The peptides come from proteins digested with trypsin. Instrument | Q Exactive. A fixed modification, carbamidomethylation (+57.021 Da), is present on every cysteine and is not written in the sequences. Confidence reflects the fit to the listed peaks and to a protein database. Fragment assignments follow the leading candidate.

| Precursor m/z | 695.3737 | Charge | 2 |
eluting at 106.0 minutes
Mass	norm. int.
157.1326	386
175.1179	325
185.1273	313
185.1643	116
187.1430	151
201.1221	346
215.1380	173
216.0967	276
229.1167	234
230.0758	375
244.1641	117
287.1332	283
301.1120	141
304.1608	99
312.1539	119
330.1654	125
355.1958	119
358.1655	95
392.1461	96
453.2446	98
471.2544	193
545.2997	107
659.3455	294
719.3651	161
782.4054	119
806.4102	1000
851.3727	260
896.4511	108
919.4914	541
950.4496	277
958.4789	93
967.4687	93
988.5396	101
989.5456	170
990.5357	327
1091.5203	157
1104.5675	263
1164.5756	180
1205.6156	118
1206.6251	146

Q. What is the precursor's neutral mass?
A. 1388.733 Da; that is (m/z − 1.00728) times 2.

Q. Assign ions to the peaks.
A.
- 175.1179: y1 +R
- 304.1608: y2 +E
- 545.2997: y4 +LQ
- 659.3455: y5 +N
- 806.4102: y6 +F
- 919.4914: y7 +I
- 990.5357: y8 +A
- 1104.5675: y9 +N
- 1205.6156: y10 +T
- 185.1273: b2 +AL
- 471.2544: b5 +TNA
- 287.1332: y2-NH3
- 453.2446: b5-H2O
- 157.1326: a2
- 187.1430: internal-LT-CO
- 215.1380: internal-LT
- 216.0967: internal-TN
- 1206.6251: y10 M+1

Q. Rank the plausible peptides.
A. {"ALTNAIFNLQER": "probable"}

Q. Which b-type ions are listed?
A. b2 and b5.